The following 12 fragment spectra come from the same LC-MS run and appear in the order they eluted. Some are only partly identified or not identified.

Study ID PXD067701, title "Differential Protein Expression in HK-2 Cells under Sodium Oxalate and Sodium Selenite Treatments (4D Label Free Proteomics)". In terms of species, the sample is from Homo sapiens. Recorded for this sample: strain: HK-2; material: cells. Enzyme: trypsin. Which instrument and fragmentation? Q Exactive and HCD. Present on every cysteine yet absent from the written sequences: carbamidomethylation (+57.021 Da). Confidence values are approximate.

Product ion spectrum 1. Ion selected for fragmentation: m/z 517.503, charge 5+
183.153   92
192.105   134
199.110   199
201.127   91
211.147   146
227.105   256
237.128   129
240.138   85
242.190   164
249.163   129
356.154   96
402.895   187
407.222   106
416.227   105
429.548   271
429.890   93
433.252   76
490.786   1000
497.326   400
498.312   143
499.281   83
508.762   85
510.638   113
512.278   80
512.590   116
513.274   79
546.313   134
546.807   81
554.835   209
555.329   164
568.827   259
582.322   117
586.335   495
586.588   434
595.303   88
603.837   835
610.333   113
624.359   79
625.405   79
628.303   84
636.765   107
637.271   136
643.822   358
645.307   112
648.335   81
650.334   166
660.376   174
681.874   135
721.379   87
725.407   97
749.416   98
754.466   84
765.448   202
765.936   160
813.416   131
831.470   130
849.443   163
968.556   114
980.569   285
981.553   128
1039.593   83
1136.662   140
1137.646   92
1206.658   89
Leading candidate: LKPATDKDGKPLLPEPEEKPKPR
Estimated probability: 0.90
Lower-ranked matches: none
Labelled peaks: 242.190 [b2], 249.163 [y4(2+)], 402.895 [y10(3+)], 433.252 [y7-H2O(2+)], 490.786 [y8(2+)], 497.326 [y4], 510.638 [y13(3+)], 513.274 [int. PATDK], 546.313 [y9-H2O(2+)], 603.837 [y10(2+)], 624.359 [b12-NH3(2+)], 628.303 [int. PATDKD], 660.376 [y11(2+)], 725.407 [y19(3+)], 754.466 [y6], 765.448 [y13(2+)], 980.569 [y8], 1206.658 [y10]

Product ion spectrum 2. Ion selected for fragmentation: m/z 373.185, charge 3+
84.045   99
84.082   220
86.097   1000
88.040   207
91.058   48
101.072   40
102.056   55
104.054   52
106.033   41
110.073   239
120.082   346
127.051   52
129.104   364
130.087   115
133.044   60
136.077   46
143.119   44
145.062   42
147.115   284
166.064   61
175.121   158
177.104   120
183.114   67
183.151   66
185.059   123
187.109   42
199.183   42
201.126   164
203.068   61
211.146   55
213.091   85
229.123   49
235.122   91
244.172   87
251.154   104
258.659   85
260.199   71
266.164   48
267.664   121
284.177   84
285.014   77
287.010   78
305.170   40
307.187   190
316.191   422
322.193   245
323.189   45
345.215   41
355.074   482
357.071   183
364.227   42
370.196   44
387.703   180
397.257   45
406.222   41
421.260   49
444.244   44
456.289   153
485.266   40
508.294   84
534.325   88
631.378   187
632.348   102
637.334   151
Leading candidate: DDLHESVFR
Estimated probability: 0.99
Lower-ranked matches: none
Labelled peaks: 84.045 [E-H2O immonium], 86.097 [L/I immonium], 88.040 [a1], 102.056 [E immonium], 110.073 [H immonium], 120.082 [F immonium], 175.121 [y1], 203.068 [a2], 322.193 [y2], 387.703 [y6(2+)], 421.260 [y3], 444.244 [y7(2+)], 508.294 [y4], 637.334 [y5]

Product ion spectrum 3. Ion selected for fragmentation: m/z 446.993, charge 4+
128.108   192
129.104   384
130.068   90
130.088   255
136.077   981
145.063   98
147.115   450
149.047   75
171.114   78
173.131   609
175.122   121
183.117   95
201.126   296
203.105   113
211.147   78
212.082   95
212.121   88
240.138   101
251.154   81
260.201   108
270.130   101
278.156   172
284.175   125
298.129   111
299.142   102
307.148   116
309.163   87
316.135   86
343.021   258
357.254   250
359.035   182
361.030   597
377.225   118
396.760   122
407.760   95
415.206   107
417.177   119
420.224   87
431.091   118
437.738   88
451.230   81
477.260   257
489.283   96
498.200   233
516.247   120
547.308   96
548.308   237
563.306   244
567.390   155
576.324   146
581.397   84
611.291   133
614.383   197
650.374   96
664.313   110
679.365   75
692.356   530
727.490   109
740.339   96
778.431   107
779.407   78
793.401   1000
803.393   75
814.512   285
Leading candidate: GSYHSLYYSIEKPLK
Estimated probability: 0.99
Lower-ranked matches: none
Labelled peaks: 129.104 [y1-H2O], 130.088 [y1-NH3], 136.077 [Y immonium], 145.063 [b2], 147.115 [y1], 260.201 [y2], 357.254 [y3], 407.760 [y7(2+)], 489.283 [y8(2+)], 614.383 [y5], 727.490 [y6], 814.512 [y7]

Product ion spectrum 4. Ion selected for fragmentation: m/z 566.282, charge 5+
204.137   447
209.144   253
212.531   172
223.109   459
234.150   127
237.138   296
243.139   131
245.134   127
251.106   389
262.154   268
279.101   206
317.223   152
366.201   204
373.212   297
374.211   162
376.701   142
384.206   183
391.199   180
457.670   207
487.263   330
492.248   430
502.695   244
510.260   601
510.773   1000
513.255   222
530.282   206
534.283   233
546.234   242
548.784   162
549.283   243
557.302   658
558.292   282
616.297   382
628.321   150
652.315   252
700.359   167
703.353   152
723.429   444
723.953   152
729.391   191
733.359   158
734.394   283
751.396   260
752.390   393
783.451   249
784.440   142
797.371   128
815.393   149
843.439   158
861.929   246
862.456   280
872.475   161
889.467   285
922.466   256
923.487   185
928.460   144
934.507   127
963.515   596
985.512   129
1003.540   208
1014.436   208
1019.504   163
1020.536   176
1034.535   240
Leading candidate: HVFEQASNHPFLVGLHSCFQTESR
Estimated probability: 0.90
Lower-ranked matches: none
Labelled peaks: 209.144 [a2], 237.138 [b2], 262.154 [y2], 366.201 [b3-H2O], 384.206 [b3], 391.199 [y3], 492.248 [y4], 513.255 [b4], 652.315 [y11-H2O(2+)], 815.393 [y21(3+)], 1014.436 [y8]

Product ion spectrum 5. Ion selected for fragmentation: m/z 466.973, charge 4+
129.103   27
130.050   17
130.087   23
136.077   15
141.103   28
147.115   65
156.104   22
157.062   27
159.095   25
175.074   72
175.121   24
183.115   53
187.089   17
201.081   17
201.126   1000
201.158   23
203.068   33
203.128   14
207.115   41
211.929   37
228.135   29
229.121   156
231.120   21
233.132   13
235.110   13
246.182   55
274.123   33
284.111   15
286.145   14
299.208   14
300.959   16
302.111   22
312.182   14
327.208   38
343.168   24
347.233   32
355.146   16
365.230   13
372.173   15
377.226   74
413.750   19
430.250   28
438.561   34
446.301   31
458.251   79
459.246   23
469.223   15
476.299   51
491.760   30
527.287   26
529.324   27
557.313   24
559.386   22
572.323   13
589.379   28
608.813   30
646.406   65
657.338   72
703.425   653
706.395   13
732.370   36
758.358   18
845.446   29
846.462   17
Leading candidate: DSFSDPYAHICFLHR
Estimated probability: 0.90
Lower-ranked matches: none
Labelled peaks: 136.077 [Y immonium], 175.074 [a2], 175.121 [y1], 203.068 [b2], 312.182 [y2], 438.561 [y10(3+)], 491.760 [y7(2+)], 527.287 [y8(2+)], 608.813 [y9(2+)], 657.338 [y10(2+)], 732.370 [y5], 758.358 [y12(2+)], 845.446 [y6]

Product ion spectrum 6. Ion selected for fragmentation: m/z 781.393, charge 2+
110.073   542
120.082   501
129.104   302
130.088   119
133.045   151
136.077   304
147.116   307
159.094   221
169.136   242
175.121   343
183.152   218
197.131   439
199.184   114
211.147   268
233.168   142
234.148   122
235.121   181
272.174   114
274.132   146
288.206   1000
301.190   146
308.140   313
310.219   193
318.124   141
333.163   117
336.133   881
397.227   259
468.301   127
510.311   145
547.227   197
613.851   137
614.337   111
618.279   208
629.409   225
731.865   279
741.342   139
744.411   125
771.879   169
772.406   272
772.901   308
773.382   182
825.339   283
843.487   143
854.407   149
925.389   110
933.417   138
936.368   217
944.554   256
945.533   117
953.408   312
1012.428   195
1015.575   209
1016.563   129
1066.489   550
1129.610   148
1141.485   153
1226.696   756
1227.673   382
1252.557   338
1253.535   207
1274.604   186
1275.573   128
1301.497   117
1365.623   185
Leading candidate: VPLWLQSSEDMEK
Estimated probability: 0.90
Lower-ranked matches: none
Labelled peaks: 129.104 [y1-H2O], 130.088 [y1-NH3], 147.116 [y1], 159.094 [W immonium], 169.136 [a2], 197.131 [b2], 310.219 [b3], 618.279 [y10-NH3(2+)], 731.865 [y12(2+)], 825.339 [y7], 936.368 [y8-NH3], 953.408 [y8], 1066.489 [y9], 1252.557 [y10], 1365.623 [y11]

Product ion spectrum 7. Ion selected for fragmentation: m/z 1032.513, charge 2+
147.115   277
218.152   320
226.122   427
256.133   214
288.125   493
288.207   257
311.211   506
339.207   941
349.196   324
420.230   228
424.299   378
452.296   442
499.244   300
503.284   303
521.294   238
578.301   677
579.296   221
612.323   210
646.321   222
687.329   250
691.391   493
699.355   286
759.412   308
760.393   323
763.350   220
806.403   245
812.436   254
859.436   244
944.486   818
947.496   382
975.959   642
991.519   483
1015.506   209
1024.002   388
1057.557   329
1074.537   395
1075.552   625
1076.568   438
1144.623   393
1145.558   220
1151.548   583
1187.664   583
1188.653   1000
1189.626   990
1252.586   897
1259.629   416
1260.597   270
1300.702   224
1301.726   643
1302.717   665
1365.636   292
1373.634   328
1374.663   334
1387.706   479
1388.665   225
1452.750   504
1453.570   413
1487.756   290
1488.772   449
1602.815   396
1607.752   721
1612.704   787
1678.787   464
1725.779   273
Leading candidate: LPGAICSLTCGGADIGTAMAK
Estimated probability: 0.99
Lower-ranked matches: none
Labelled peaks: 147.115 [y1], 218.152 [y2], 226.122 [int. PGA], 311.211 [a4], 339.207 [b4], 349.196 [y3], 420.230 [y4], 424.299 [a5], 452.296 [b5], 578.301 [y6], 612.323 [b6], 691.391 [y7], 699.355 [b7], 806.403 [y8], 812.436 [b8], 859.436 [y9-H2O], 975.959 [y20(2+)], 1024.002 [prec-NH3(2+)], 1151.548 [y12], 1252.586 [y13], 1365.636 [y14], 1373.634 [b14], 1612.704 [y16], 1725.779 [y17]

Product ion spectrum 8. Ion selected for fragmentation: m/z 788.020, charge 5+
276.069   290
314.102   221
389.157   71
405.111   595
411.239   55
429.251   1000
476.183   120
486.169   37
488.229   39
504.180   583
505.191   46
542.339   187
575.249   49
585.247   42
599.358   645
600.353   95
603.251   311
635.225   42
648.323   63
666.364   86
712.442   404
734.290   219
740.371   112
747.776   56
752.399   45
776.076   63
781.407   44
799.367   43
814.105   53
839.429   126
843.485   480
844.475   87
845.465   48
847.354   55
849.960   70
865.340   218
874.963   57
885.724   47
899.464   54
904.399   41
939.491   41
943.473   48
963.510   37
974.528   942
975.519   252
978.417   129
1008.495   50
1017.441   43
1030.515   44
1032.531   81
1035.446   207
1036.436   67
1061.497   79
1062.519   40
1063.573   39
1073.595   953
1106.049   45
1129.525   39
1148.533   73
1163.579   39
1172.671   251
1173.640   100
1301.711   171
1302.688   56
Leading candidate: AMPVFEKPFYSAEIAESIQVHSPVVHVQANSPEGLK
Estimated probability: 0.60
Lower-ranked matches: none
Labelled peaks: 752.399 [y21(3+)], 776.076 [y22(3+)], 781.407 [y15(2+)], 849.960 [y16(2+)], 943.473 [y9], 963.510 [y18(2+)], 1030.515 [b9-NH3], 1061.497 [b19-NH3(2+)], 1063.573 [y20(2+)]

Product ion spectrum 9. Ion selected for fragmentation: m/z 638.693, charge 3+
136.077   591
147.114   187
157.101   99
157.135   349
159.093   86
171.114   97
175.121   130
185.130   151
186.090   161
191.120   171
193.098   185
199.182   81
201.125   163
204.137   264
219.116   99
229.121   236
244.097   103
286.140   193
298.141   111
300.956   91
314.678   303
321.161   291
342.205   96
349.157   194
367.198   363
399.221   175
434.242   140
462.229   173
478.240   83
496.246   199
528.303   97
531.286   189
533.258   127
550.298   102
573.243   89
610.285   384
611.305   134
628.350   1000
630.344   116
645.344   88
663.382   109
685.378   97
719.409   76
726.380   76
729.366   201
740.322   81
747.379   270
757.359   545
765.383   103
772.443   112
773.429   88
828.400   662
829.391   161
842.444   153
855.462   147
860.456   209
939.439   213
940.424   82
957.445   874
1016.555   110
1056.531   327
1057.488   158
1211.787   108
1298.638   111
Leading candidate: LDSVLLLSSMNLPGGELR
Estimated probability: 0.90
Lower-ranked matches: none
Labelled peaks: 175.121 [y1], 201.125 [a2], 229.121 [b2], 244.097 [int. GGE], 298.141 [b3-H2O], 314.678 [y6(2+)], 528.303 [b5], 531.286 [y5], 628.350 [y6], 685.378 [y13-NH3(2+)], 1056.531 [y10-NH3]

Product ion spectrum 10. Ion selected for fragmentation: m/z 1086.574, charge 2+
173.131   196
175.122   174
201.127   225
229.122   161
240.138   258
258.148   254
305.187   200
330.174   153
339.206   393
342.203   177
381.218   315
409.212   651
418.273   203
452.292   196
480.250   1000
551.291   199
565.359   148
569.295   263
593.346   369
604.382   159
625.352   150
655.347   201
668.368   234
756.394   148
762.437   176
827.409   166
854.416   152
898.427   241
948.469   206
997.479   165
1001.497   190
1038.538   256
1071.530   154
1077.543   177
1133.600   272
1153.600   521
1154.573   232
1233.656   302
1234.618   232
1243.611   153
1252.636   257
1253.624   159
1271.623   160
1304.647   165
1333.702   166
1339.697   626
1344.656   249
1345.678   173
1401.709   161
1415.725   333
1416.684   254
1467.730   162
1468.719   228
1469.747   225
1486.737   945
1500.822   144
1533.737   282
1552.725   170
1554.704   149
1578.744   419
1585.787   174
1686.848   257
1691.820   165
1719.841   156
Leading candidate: GVTVETVFSVDEFSASVLTGK
Estimated probability: 0.99
Lower-ranked matches: none
Labelled peaks: 240.138 [b3-H2O], 258.148 [b3], 305.187 [y3], 339.206 [b4-H2O], 418.273 [y4], 569.295 [b6-H2O], 668.368 [b7-H2O], 762.437 [y8], 1038.538 [y10], 1077.543 [prec-H2O(2+)], 1234.618 [y12-H2O], 1252.636 [y12], 1339.697 [y13], 1468.719 [y14-H2O], 1486.737 [y14], 1585.787 [y15], 1686.848 [y16]

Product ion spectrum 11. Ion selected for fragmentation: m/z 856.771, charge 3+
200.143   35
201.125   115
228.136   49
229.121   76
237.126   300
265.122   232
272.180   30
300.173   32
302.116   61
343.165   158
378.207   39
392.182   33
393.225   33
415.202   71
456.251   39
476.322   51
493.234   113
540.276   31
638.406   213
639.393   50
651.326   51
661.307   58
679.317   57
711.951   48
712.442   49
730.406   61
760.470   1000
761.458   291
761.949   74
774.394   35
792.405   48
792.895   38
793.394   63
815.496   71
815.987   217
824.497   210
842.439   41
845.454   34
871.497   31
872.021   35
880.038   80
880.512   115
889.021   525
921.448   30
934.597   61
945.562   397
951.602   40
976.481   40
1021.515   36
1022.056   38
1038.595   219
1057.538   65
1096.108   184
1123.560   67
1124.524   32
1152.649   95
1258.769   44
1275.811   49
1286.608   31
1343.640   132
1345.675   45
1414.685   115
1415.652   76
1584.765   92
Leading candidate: DLNLAGTAEVGLAGYFMDHTVAFR
Estimated probability: 0.90
Lower-ranked matches: none
Labelled peaks: 201.125 [a2], 229.121 [b2], 343.165 [b3], 393.225 [y3], 456.251 [b4], 730.406 [y6], 792.895 [y14(2+)], 793.394 [y14(2+) M+1], 842.439 [y15(2+)], 976.481 [y8], 1021.515 [y19(2+)], 1123.560 [y9], 1286.608 [y10], 1343.640 [y11], 1414.685 [y12], 1584.765 [y14]
Probable second peptide in the scan: TYLDWLEQPFPGAVPSLRPLLR/3 at m/z 856.82, with 265.122 [b2], 378.207 [b3], 493.234 [b4], 679.317 [b5], 792.405 [b6], 921.448 [b7], 1275.811 [y12]

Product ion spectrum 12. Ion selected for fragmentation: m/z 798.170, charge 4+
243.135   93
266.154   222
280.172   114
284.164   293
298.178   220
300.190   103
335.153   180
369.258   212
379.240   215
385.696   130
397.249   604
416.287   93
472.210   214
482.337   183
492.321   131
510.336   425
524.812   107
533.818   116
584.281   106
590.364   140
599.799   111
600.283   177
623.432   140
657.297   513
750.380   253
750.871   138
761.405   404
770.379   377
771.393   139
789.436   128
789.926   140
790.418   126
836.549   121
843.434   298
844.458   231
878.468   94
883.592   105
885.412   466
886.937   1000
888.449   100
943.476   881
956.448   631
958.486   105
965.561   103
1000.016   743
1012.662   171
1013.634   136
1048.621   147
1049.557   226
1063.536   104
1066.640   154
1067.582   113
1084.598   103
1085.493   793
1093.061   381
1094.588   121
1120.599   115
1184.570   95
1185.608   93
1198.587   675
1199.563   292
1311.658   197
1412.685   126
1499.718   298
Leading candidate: LLKTCWSCRVLSGLGLM(+15.99)GAGGYVYWVAR
Estimated probability: 0.60
Lower-ranked matches: none
Labelled peaks: 266.154 [y4(2+)], 300.190 [int. VLS], 369.258 [int. RVL], 599.799 [y11(2+)], 886.937 [y17(2+)], 943.476 [y18(2+)], 1198.587 [y11], 1499.718 [b27-NH3(2+)]